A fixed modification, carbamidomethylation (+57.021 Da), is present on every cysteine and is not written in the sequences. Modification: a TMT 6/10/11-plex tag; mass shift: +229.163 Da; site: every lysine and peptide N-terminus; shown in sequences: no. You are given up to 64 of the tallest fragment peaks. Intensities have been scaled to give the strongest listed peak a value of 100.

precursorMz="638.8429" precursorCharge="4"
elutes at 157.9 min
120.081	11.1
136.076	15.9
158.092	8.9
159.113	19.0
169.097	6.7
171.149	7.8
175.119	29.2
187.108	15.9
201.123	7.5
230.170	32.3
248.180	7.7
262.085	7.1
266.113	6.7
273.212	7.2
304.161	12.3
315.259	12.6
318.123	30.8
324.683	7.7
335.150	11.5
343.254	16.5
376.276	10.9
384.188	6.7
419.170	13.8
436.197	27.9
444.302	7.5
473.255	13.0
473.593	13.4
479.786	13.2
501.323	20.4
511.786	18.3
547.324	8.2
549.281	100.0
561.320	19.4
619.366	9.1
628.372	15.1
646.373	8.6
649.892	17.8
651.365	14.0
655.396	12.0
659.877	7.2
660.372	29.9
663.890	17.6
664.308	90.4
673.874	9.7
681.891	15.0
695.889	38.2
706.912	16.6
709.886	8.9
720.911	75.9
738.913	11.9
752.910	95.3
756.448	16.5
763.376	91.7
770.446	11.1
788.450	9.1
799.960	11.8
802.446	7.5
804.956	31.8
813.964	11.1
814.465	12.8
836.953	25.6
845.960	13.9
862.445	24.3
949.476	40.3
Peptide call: LTGM[Oxidation]AFRVPTANVSVVDLTCR
Confidence in the match: very strong
Modifications: oxidation on M4; Precursor mass error: -1.1 ppm; Intensity explained: 67%; Backbone bonds with an ion: 16 of 20; Source protein: Glyceraldehyde-3-phosphate dehydrogenase (GAPDH, P04406); Location: 228-248; Taxon: Homo sapiens; Order taken from the database: M4-R7, P9-T10
Fragment matches:
mz,ion
175.119,y1
335.150,y2
436.197,y3
549.281,y4
664.308,y5
763.376,y6
862.445,y7
949.476,y8
343.254,b1
444.302,b2
501.323,b3
511.786,b7++
561.320,b8++
660.372,b10++
695.889,b11++
752.910,b12++
802.446,b13++
845.960,b14++
158.092,y1-NH3
318.123,y2-NH3
419.170,y3-NH3
655.396,b5-CH4SO
651.365,b10-H2O++
836.953,b14-H2O++
315.259,a1
159.113,int VS-CO
169.097,int VS-H2O
187.108,int VS
262.085,int TC
384.188,int PTAN
120.081,imm F
230.170,whole tag

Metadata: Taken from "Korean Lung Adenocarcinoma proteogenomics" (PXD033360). Organism(s): Homo sapiens. The sample: material: lung tissue; clinical group: never-smoker lung adenocarcinoma without EGFR or ALK alteration; extract: tryptic peptides, high-pH reversed-phase fraction, global proteome; fraction: 17. Proteolysis was carried out with trypsin. Spectra were acquired by HCD fragmentation; the instrument was Q Exactive.